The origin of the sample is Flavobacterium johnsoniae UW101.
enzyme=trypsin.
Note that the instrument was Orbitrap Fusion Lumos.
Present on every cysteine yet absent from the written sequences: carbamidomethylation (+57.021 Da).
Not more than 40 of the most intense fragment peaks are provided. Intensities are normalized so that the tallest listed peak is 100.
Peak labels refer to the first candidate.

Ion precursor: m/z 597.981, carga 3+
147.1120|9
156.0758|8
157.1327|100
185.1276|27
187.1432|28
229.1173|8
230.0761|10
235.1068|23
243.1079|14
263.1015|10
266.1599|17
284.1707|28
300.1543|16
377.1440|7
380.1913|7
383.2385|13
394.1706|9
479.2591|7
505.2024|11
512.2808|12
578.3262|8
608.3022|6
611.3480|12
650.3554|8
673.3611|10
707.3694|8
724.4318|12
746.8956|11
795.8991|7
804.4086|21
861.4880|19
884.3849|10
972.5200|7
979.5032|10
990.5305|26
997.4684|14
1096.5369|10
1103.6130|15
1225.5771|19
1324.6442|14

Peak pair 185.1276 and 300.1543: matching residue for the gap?
The difference is 115.0267, which corresponds to aspartate (D), residue mass 115.0269.

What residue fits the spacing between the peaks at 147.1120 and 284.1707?
The spacing comes out at 137.0587. That corresponds to histidine (H), residue mass 137.0589.

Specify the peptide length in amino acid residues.
Residues: 15.

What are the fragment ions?
147.1120 (y1 +K); 284.1707 (y2 +H); 383.2385 (y3 +V); 512.2808 (y4 +E); 611.3480 (y5 +V); 724.4318 (y6 +L); 861.4880 (y7 +H); 990.5305 (y8 +E); 1103.6130 (y9 +I); 673.3611 (y11^2 +NQ); 746.8956 (y12^2 +F); 804.4086 (y13^2 +D); 185.1276 (b2 +AL); 300.1543 (b3 +D); 266.1599 (y2-18); 972.5200 (y8-18); 795.8991 (y13-17^2); 157.1327 (a2); 229.1173 (int(LD)); 235.1068 (int(DF-28)); 243.1079 (int(NQ)); 263.1015 (int(DF)); 377.1440 (int(DFN)); 380.1913 (int(IEH)); 479.2591 (int(EHLV)); 505.2024 (int(DFNQ))

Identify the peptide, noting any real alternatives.
ALDFNQIEHLVEVHK
Est. probability: 0.99

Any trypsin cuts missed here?
None were missed.

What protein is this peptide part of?
NAD-dependent epimerase/dehydratase (Fjoh_1200, A5FKP2), residues 54 to 68.